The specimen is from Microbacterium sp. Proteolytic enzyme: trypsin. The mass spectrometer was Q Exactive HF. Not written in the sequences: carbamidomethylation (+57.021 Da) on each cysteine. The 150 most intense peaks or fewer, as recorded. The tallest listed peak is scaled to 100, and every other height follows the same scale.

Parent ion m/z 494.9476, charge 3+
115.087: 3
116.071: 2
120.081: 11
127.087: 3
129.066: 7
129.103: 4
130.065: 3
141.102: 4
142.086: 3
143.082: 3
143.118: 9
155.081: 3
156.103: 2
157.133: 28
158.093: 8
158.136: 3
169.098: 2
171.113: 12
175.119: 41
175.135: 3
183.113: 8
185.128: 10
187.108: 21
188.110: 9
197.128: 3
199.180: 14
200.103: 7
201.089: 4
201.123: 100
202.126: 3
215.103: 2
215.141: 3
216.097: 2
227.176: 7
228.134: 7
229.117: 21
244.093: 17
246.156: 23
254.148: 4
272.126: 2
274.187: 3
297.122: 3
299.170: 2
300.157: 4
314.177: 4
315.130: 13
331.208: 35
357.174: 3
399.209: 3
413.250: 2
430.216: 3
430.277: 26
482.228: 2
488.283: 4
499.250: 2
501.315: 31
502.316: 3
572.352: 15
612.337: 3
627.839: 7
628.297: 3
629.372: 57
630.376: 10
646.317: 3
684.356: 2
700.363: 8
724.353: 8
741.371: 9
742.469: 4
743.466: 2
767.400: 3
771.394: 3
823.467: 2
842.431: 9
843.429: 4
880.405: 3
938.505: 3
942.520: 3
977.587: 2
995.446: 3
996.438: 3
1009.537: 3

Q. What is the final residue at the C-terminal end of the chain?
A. Arginine [R].

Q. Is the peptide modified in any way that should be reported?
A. No.

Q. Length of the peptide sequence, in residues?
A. Length: 15 residues.

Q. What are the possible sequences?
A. LLNEAAEIGAAVGVR
Est. probability: 99%

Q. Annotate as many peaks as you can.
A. 175.119 y1, 274.187 y2, 331.208 y3, 430.277 y4, 501.315 y5, 572.352 y6, 629.372 y7, 227.176 b2, 612.337 b6, 741.371 b7, 158.093 y1-NH3, 413.250 y4-NH3, 724.353 b7-NH3, 199.180 a2, 200.103 internal GAA, 228.134 internal AVG, 272.126 internal EAA, 297.122 internal NEA-H2O, 299.170 internal GAAV, 300.157 internal EIG, 315.130 internal NEA, 357.174 internal LNE, 502.316 y5 13C, 630.376 y7 13C
Further peaks fit a co-eluting peptide: ALLDGAVASWVSHR (3+, m/z 494.60): 185.128 b2, 399.209 y3, 684.356 y5, 771.394 y6, 842.431 y7